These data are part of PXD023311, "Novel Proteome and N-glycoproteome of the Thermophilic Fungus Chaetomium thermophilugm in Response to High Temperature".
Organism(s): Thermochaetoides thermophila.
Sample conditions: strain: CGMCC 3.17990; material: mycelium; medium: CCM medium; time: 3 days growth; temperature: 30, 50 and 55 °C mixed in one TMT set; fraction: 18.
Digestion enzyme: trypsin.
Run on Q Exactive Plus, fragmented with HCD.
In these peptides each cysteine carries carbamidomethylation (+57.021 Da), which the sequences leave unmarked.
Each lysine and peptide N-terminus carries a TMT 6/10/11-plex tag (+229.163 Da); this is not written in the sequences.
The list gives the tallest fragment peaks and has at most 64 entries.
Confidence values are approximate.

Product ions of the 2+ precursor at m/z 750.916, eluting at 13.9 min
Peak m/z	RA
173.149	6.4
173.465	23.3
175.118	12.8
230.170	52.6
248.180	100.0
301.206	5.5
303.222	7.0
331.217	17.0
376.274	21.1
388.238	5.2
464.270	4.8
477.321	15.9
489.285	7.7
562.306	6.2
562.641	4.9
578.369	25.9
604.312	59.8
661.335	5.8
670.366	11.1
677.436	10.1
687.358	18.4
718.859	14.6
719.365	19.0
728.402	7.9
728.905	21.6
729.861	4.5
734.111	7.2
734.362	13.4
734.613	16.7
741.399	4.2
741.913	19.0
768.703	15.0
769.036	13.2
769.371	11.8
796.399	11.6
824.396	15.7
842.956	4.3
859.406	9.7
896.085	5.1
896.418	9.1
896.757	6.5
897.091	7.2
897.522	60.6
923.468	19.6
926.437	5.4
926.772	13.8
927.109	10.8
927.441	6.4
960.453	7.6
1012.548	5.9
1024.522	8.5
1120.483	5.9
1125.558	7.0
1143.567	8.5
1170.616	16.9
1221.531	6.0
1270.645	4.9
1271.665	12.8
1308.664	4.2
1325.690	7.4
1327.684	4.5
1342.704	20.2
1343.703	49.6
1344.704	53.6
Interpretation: TGTN[Deamidated]GYVTTK, very strong, 99%
Formula: C60[13C]8H111N13[15N]2O22
Calculated mass: 1499.8237 Da
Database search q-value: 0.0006
Protein's organism: Chaetomium thermophilum
Precursor neutral mass: 1499.817 Da
Residues whose order the peaks leave open: none
Interpreted peaks: 230.170 = tag ion, 303.222 = a1+, 331.217 = b1+, 376.274 = y1+, 388.238 = b2+, 477.321 = y2+, 489.285 = b3+, 578.369 = y3+, 604.312 = b4+, 661.335 = b5+, 677.436 = y4+, 741.913 = precursor-H2O++, 796.399 = a6+, 824.396 = b6+, 897.522 = y6+, 923.468 = b7+, 1012.548 = y7+, 1125.558 = b9+, 1170.616 = y9+